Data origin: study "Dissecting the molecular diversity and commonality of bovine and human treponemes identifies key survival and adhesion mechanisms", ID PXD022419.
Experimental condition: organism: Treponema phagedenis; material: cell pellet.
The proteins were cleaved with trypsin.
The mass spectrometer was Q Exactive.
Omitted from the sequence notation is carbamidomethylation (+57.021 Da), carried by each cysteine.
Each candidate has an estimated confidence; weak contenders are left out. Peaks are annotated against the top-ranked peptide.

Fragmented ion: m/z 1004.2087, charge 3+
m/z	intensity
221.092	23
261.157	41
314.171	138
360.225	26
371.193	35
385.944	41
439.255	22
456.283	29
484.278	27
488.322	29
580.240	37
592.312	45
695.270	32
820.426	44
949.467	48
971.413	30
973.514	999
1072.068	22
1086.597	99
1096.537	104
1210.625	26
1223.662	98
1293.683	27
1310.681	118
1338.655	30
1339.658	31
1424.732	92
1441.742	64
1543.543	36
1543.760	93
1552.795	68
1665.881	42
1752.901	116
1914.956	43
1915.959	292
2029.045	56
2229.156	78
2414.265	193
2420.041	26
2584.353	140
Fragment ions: y(4) (488.32) | y(8) (973.51) | y(9) +I (1086.60) | y(10) +H (1223.66) | y(11) +S (1310.68) | y(12) +N (1424.73) | y(13) +Q (1552.80) | y(14) +I (1665.88) | y(15) +S (1752.90) | y(16) +Y (1915.96) | y(17) +I (2029.05) | y(19) +SL (2229.16) | y(21) +GQ (2414.27) | y(23) +GL (2584.35) | b(3) +AEL (314.17) | b(5) +LG (484.28) | y(11)-NH3 (1293.68) | y(16)-H2O²⁺ (949.47) | a(5) (456.28)
Match: AELLGLGQSLIYSIQNSHIPQMEVTLR
Conf.: 99%
Lower-ranked matches: none
Modified residues: none
Elemental formula: C133H220N36O41S
Monoisotopic mass: 3009.5957 Da
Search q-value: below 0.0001
Protein match: Glutaconyl-CoA decarboxylase subunit alpha (FUT82_03405, A0AAE6ITU4)
Order not shown by the fragments: A1-L3, G7-Q8, S9-L10, P20-E23, V24-R27
Likely co-fragmented peptide: GYFDSVELFELDTMVGGK/2 at m/z 1003.98, with b(2) (221.09) | y(3) (261.16) | y(4) (360.23) | y(6) (592.31) | y(8) (820.43) | y(10) (1096.54) | y(12) (1338.66)